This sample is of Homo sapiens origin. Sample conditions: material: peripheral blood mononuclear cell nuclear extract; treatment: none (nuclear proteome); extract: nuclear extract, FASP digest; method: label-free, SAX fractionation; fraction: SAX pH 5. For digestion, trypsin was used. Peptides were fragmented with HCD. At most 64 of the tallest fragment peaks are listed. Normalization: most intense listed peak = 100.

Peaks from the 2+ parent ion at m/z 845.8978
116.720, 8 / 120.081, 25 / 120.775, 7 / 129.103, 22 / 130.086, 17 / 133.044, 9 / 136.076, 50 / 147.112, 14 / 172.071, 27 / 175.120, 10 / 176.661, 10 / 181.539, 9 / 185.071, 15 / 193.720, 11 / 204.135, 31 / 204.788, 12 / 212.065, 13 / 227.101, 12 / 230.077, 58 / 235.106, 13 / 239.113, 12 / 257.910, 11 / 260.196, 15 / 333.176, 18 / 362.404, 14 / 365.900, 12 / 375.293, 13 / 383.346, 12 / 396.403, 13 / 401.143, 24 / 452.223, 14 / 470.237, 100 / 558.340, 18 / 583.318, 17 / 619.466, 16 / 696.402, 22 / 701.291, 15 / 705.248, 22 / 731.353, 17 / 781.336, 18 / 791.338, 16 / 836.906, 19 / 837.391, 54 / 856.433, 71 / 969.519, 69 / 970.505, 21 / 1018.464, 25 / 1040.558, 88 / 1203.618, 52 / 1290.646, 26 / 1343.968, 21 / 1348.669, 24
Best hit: DNNGSYALC[Carbamidomethyl]LLHEGK
Chance of being right: 0.99
Modified residues: carbamidomethylation on C9
Monoisotopic mass: 1689.7781 Da
Mass error: +1.8 ppm
Matched intensity: 67%
Backbone bonds with an ion: 12 of 14
Observed mass: 1689.781 Da
Order not shown by the fragments: D1-N2, N3-G4
Fragment ions:
147.112,y1+
204.135,y2+
333.176,y3+
470.237,y4+
583.318,y5+
696.402,y6+
856.433,y7+
969.519,y8+
1040.558,y9+
1203.618,y10+
1290.646,y11+
731.353,y13++
230.077,b2+
401.143,b4+
129.103,y1-H2O+
130.086,y1-NH3+
452.223,y4-H2O+
212.065,b2-H2O+
705.248,b7-NH3+
837.391,p-NH3++
172.071,internal-NG
235.106,internal-YA
133.044,Imm-C(cam)
136.076,Imm-Y